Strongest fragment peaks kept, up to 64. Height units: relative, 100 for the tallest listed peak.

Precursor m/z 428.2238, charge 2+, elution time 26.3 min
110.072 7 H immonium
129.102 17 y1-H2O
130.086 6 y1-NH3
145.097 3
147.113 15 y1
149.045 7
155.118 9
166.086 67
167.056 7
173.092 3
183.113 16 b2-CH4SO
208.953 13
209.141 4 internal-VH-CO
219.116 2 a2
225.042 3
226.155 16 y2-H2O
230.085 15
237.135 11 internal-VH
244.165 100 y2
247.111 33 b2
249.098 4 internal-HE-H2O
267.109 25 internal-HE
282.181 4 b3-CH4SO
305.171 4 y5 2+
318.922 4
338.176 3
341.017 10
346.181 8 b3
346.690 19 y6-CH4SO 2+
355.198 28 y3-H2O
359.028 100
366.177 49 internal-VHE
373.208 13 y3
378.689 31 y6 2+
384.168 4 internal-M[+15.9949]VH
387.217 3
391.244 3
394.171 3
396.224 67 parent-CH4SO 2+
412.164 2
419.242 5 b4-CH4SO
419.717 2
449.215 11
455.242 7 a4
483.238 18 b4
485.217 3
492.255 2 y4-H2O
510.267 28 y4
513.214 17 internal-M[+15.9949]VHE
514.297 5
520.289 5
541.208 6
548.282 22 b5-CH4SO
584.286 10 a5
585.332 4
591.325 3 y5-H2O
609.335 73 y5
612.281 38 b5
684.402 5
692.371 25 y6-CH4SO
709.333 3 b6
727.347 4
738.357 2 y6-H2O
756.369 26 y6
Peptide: VM[+15.9949]VHEPK
Est. probability: 99%
Formula: C37H62N10O11S
Mass error: +1.2 ppm
From protein: Kinesin-like protein KIF2A (KIF2A, O00139)
Protein positions: 254-260
Organism: Homo sapiens
Residues the ladder does not order: none

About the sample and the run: Taxon: Homo sapiens. The peptide ions were fragmented by HCD.